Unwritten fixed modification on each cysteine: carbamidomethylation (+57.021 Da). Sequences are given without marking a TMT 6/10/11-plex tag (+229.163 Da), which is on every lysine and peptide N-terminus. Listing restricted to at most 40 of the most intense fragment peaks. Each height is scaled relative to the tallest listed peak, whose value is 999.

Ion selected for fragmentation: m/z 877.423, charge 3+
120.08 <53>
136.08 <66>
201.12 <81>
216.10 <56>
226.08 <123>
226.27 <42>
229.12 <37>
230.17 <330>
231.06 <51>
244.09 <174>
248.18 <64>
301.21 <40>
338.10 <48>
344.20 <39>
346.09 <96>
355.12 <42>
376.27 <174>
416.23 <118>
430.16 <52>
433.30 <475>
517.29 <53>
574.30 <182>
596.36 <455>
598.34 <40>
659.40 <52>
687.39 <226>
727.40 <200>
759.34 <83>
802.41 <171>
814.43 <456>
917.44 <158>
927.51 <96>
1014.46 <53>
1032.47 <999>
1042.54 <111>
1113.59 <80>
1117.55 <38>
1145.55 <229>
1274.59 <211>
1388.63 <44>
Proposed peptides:
* ADTGLDDDIENEADISMYGK, probability 99%
Modifications: only the fixed ones | Calculated mass: 2629.2471 Da | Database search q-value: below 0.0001 | Organism: Homo sapiens | Order not shown by the fragments: none
Assigned peaks:
imm Y: 136.08
int(IS): 201.12
int(EN-CO): 216.10
int(EN-H2O): 226.08
int(LD): 229.12
whole tag: 230.17
int(DD): 231.06
int(EN): 244.09
b1: 301.21
int(DDD): 346.09
y1: 376.27
b2: 416.23
int(NEAD): 430.16
y2: 433.30
b3: 517.29
b4: 574.30
y3: 596.36
b5: 687.39
y4: 727.40
b6: 802.41
y5: 814.43
b7: 917.44
y6: 927.51
b8-H2O: 1014.46
b8: 1032.47
y7: 1042.54
y8: 1113.59
a9: 1117.55
b9: 1145.55
b10: 1274.59
b11: 1388.63

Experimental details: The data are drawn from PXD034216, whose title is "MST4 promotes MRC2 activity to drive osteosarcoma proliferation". Sample origin: Homo sapiens. Experimental condition: strain: SaOS-2; material: osteosarcoma cells; tmt mix: MST4 overexpression and empty vector control, three replicates each. Digestion was done with trypsin. The mass spectrometer used was Orbitrap Fusion, with HCD as the fragmentation method.